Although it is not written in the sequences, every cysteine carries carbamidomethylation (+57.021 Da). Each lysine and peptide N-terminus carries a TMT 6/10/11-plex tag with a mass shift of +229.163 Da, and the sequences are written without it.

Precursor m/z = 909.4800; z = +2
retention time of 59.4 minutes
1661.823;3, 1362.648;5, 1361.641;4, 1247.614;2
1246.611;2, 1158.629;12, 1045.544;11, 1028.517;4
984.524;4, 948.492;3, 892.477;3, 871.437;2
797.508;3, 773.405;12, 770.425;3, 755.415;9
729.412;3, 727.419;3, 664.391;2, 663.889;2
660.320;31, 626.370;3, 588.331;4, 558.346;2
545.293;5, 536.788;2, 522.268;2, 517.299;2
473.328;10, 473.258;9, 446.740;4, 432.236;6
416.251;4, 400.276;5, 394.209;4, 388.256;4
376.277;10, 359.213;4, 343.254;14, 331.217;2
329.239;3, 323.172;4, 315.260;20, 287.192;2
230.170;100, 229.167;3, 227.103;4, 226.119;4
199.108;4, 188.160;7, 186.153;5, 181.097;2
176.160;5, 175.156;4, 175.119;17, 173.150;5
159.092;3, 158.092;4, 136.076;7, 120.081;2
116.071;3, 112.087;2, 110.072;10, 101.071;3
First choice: WEDLPPQAQSYVR, confident, 99%
Chemical formula: C80[13C]4H125N20[15N]O24
Theoretical neutral mass: 1816.9311 Da
Error: +7.9 ppm
Matched intensity: 53%
Backbone bonds with an ion: 6 of 12
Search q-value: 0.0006
Source protein: Adenylosuccinate synthetase isozyme 1 (Adss1, P28650)
Protein's organism: Mus musculus
Residues the ladder does not order: P6-V12
Ions assigned: {"y1": 175.12, "y8": 948.49, "y9": 1045.54, "y10": 1158.63, "b1": 416.25, "b2": 545.29, "b3": 660.32, "b4": 773.41, "y1-17": 158.09, "y9-17": 1028.52, "a1": 388.26, "a2": 517.30, "int PPQ": 323.17, "int PPQA": 394.21, "int PPQAQ": 522.27, "Q immonium": 101.07, "R-17 immonium": 112.09, "Y immonium": 136.08, "W immonium": 159.09, "cleaved tag": 230.17}

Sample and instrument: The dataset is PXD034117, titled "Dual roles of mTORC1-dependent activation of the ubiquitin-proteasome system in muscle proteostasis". Organism(s): Mus musculus. Recorded for this sample: material: skeletal muscle. Protease used: trypsin. Data were collected on Q Exactive HF.